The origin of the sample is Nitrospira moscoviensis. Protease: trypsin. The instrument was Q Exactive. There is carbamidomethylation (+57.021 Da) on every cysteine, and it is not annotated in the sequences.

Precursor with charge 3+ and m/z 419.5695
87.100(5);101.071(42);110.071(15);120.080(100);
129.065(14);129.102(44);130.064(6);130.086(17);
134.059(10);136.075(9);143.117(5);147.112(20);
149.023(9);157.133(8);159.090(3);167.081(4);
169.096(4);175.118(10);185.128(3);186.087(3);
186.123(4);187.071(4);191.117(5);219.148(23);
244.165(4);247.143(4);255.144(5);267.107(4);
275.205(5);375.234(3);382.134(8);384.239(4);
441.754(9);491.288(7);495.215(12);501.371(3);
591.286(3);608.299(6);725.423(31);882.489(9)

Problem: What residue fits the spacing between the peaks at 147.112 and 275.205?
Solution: Observed difference: 128.093. Matching residue: lysine (K). Residue mass: 128.095.

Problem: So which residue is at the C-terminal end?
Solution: Lysine, written K.

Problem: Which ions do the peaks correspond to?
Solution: 101.071 -> a2 | 110.071 -> imm. H | 120.080 -> imm. F | 129.065 -> b2 | 129.102 -> y1-H2O | 130.086 -> y1-NH3 | 147.112 -> y1 | 219.148 -> internal FV-CO | 247.143 -> internal FV | 267.107 -> internal EH | 275.205 -> y2 | 375.234 -> y6-H2O^2 | 382.134 -> internal DEH | 384.239 -> y6^2 | 441.754 -> y7^2 | 491.288 -> y8^2 | 495.215 -> internal DEHL | 501.371 -> y4 | 882.489 -> y7

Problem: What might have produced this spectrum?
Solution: {"GAFVDEHLLKK": "almost certain"}

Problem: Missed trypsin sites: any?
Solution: 1, located after K10.

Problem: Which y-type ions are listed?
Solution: y1, y2, y4, y6, y7 and y8.